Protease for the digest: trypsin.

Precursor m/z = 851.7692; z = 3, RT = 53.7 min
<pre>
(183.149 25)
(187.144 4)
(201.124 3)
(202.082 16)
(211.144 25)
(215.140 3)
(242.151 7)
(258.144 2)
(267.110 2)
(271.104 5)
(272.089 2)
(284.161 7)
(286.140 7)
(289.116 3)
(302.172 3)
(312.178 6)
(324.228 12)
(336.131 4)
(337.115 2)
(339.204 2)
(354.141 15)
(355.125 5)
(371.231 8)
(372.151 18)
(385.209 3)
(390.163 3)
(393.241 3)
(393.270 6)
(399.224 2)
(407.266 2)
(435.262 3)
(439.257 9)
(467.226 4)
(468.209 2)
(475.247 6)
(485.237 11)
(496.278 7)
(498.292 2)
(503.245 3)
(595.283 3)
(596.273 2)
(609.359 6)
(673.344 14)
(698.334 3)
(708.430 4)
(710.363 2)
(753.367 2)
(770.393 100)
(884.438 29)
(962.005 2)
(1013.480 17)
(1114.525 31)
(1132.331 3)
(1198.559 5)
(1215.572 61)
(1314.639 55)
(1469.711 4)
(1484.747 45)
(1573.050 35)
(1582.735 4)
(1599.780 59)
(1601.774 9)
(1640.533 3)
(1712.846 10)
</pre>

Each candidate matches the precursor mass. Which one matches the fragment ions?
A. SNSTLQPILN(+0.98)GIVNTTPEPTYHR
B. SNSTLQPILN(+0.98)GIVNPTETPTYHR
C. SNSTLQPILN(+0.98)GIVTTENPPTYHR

Final answer: C, SNSTLQPILN(+0.98)GIVTTENPPTYHR.

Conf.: 99%
Labelled peaks: int PI-CO at 183.15; int TL-CO at 187.14; int VT at 201.12; b2 at 202.08; int PI at 211.14; int TL at 215.14; int LQ at 242.15; b3-H2O at 271.10; b3-NH3 at 272.09; int STL-H2O at 284.16; int LN(+0.98)G at 286.14; b3 at 289.12; int STL at 302.17; y2 at 312.18; int PIL at 324.23; int LQP at 339.20; int GIVT at 371.23; b4-H2O at 372.15; int N(+0.98)GIV at 385.21; b4 at 390.16; int ILN(+0.98)G at 399.22; int PILN(+0.98) at 439.26; y3 at 475.25; b5-H2O at 485.24; int PILN(+0.98)G at 496.28; b5 at 503.25; int PILN(+0.98)GI at 609.36; y5 at 673.34; y6-NH3 at 753.37; y6 at 770.39; y7 at 884.44; y17²⁺ at 962.01; y8 at 1013.48; y9 at 1114.53; y10-NH3 at 1198.56; y10 at 1215.57; y11 at 1314.64; y13 at 1484.75; y14-NH3 at 1582.74; y14 at 1599.78; y15 at 1712.85